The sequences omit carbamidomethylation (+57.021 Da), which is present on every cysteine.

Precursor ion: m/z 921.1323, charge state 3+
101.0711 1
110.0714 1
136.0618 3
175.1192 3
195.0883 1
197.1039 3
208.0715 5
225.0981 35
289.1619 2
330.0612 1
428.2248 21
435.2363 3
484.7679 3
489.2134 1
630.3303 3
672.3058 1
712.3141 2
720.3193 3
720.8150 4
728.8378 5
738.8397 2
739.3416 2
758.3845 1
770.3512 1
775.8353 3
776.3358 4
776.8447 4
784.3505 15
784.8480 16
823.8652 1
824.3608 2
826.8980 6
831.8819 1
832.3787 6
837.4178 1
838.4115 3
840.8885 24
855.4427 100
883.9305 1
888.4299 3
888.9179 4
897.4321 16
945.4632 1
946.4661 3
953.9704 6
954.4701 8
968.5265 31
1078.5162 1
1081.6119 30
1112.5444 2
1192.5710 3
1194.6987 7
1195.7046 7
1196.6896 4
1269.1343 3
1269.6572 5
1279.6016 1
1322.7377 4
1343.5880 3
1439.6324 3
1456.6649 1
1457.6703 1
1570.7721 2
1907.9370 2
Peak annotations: y1 +R at 175.12, y2 +N at 289.16, y5 +NQV at 630.33, y6 +Q at 758.38, y7 +P at 855.44, y7 2+ at 428.22, y8 +I at 968.53, y8 2+ at 484.77, y9 +I at 1081.61, y10 +I at 1194.70, y22 2+ at 1269.13, b2 +SH at 225.10, b4 +PI at 435.24, b10 at 1078.52, b11 +N at 1192.57, b12 +S at 1279.60, b13 +C at 1439.63, b13 2+ at 720.32, b14 2+ +Q at 784.35, b15 2+ +I at 840.89, b16 2+ +I at 897.43, b17 2+ +I at 953.97, y7-NH3 at 838.41, b14-NH3 2+ at 775.84, b15-H2O 2+ at 831.88, b15-NH3 2+ at 832.38, b16-H2O 2+ at 888.43, b16-NH3 2+ at 888.92, b17-NH3 2+ at 945.46, a2 at 197.10, internal-SCQI at 489.21, immonium Q at 101.07, immonium H at 110.07, b13 2+ iso1 at 720.82, b14-NH3 2+ iso1 at 776.34, b14 2+ iso1 at 784.85, b17 2+ iso1 at 954.47, y10 iso1 at 1195.70
Proposed peptides:
1) SHPIKNTNDANSCQIIIPQNQVNR | very strong, 99%
Mods: only the fixed ones; Formula: C114H189N39O39S; Theoretical neutral mass: 2760.3726 Da; Matched intensity: 85%; Precursor neutral mass: 2760.375 Da; Order not shown by the fragments: S1-H2, P3-I4, K5-A10, N20-V22

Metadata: Sample organism: Homo sapiens. Recorded for this sample: extract: whole proteome; method: triplex SILAC (light/medium/heavy), basic reversed-phase fractionation, Q Exactive; silac mix: light DMSO, medium lenalidomide 1 uM, heavy lenalidomide 10 uM; fraction: 03. Fragmentation was done with HCD.